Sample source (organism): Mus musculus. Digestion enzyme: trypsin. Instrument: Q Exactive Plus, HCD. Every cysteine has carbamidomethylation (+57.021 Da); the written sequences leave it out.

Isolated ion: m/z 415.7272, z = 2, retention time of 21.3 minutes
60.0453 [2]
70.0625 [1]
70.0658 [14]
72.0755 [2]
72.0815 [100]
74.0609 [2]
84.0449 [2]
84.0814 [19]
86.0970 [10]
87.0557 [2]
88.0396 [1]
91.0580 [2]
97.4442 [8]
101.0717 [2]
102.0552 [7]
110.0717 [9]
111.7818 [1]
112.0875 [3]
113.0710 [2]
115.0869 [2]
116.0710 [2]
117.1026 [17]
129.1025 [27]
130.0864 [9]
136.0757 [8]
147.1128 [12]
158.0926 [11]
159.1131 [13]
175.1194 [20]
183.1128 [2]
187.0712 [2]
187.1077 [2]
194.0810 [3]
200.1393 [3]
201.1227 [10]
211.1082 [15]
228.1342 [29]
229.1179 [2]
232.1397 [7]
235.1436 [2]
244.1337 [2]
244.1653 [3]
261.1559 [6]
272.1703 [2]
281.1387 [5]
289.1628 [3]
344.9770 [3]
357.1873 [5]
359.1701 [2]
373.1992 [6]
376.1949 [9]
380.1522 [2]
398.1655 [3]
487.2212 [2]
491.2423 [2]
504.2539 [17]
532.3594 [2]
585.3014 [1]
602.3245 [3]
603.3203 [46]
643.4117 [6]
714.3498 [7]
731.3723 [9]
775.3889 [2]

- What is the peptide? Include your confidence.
  1. VQVQSNR [0.99]

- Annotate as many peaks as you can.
  - imm V, 72.0815
- y5, 603.3203
- b2, 228.1342
- y1, 175.1194
- y4, 504.2539
- b2-NH3, 211.1082
- y1-NH3, 158.0926
- y3, 376.1949
- y6-NH3, 714.3498
- y6-H2O^2+, 357.1873
- a2, 200.1393
- y2, 289.1628
- imm R-NH3, 112.0875
- imm Q-NH3, 84.0449
- imm N, 87.0557
- imm S, 60.0453
- imm Q, 101.0717
- y3-NH3, 359.1701